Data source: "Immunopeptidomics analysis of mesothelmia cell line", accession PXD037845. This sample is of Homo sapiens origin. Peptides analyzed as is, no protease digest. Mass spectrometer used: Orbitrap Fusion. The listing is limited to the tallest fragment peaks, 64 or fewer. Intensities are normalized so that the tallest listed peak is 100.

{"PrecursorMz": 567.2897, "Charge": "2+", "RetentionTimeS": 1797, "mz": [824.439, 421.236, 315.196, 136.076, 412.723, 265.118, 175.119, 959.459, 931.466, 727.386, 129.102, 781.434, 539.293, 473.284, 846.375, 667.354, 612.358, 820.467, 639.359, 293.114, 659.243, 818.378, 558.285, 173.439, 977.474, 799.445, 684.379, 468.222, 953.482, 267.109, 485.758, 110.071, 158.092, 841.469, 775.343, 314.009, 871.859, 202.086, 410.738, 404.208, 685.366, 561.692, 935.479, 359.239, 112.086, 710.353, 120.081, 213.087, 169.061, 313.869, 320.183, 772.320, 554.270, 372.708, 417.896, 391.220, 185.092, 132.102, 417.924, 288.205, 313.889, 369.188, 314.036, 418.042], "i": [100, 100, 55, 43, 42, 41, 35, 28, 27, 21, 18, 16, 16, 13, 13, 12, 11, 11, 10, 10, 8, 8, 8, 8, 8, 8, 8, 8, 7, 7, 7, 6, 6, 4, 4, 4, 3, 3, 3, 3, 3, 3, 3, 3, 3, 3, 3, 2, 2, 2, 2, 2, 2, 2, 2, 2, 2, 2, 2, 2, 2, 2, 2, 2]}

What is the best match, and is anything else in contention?
1) YEPDRNALR [0.99]

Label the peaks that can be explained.
175.119: y1
288.205: y2
359.239: y3
473.284: y4
315.196: y5^2+
372.708: y6^2+
841.469: y7
421.236: y7^2+
485.758: y8^2+
293.114: b2
775.343: b6
846.375: b7
959.459: b8
158.092: y1-NH3
612.358: y5-NH3
727.386: y6-NH3
824.439: y7-NH3
412.723: y7-NH3^2+
953.482: y8-NH3
265.118: a2
818.378: a7
931.466: a8
558.285: prec-H2O^2+
185.092: int PD-CO
213.087: int PD
369.188: int PDR
554.270: int PDRNA
667.354: int PDRNAL
112.086: R-NH3 immonium
136.076: Y immonium

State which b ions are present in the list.
b2, b6, b7 and b8.